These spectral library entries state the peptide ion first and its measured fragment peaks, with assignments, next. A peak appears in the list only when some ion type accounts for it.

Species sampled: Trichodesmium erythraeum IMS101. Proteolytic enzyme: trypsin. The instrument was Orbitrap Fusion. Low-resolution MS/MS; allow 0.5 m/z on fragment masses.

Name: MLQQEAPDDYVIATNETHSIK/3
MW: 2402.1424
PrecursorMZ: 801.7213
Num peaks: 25
129.1 60 y1-H2O
136.0 22 imm(Y)
147.1 24 y1
217.1 47 a2
242.2 24 y2-H2O
347.2 29 y3
373.2 23 b3
484.2 21 y4
585.3 27 y5
596.3 21 b10++
630.3 28 b5
701.3 23 b6
714.4 23 y6
828.3 41 y7
829.4 22 y7 isotope
887.4 28 y16++
911.5 29 y8-H2O
929.3 70 y8
930.4 47 y8 isotope
982.4 21 y9-H2O
1000.4 63 y9
1029.4 26 b18++
1113.6 100 y10
1114.5 75 y10 isotope
1212.6 45 y11
Match probability: 0.99

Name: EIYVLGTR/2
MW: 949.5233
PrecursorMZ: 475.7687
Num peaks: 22
136.1 51 imm(Y)
158.1 5 y1-NH3
175.1 20 y1
215.1 48 a2
225.1 9 b2-H2O
243.1 14 b2
259.1 4 y2-NH3
276.2 6 y2
316.1 11 y3-NH3
333.1 49 y3
388.1 8 b3-H2O
406.2 5 b3
411.1 14 y7++
428.3 5 y4-H2O
429.2 13 y4-NH3
446.2 100 y4
447.2 30 y4 isotope
487.2 5 b4-H2O
545.3 55 y5
546.2 22 y5 isotope
708.4 95 y6
709.3 43 y6 isotope
Match probability: 0.99

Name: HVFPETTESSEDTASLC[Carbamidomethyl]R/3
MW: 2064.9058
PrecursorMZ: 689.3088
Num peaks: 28
175.1 22 y1
209.1 17 a2
237.1 29 b2
241.1 22 b4++
366.2 44 b3-H2O
384.1 61 b3
448.2 20 y3
535.2 100 y4
536.2 18 y4 isotope
558.2 22 b10++
606.2 78 y5
607.2 39 y5 isotope
610.3 35 b5
693.3 32 b6-H2O
694.4 19 b6-H2O isotope
707.3 86 y6
708.3 31 y6 isotope
711.3 30 b6
794.3 54 b7-H2O
812.3 30 b7
822.3 90 y7
823.4 28 y7 isotope
933.4 18 y8-H2O
941.4 25 b8
951.3 21 y8
1038.4 50 y9
1039.4 22 y9 isotope
1125.4 24 y10
Match probability: 0.99